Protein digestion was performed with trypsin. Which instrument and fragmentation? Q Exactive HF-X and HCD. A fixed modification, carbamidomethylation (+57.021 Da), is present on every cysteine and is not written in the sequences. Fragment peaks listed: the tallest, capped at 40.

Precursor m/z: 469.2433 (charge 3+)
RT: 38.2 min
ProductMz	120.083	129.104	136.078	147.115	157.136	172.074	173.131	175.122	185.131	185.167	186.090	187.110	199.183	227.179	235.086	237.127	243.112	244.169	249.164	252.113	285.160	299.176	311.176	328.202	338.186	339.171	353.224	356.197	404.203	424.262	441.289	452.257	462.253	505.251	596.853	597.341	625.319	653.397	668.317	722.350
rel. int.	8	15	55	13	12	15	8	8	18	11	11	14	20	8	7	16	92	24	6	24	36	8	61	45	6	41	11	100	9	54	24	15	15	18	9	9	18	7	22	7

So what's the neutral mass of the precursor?
First m/z − 1.00728, then × 3: 1404.708 Da.

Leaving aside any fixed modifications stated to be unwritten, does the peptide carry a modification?
No, nothing to report.

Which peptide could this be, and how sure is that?
#1 NHPLYLYTCPK: very strong, 99%

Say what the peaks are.
147.115  y1+
244.169  y2+
404.203  y3+
505.251  y4+
668.317  y5+
252.113  b2+
462.253  b4+
625.319  b5+
129.104  y1-H2O+
235.086  b2-NH3+
136.078  immonium Y

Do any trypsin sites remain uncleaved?
The peptide contains none.

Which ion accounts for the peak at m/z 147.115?
You are looking at y1+ at m/z 147.115, which corresponds to the last residue (K), charge 1+.

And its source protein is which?
DUF2197 domain-containing protein (CNY62_02300, A0A291KDZ4, Brochothrix thermosphacta), residues 32 to 42.

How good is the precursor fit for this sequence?
m/z calculated: 469.2359. Resulting error: +15.7 ppm.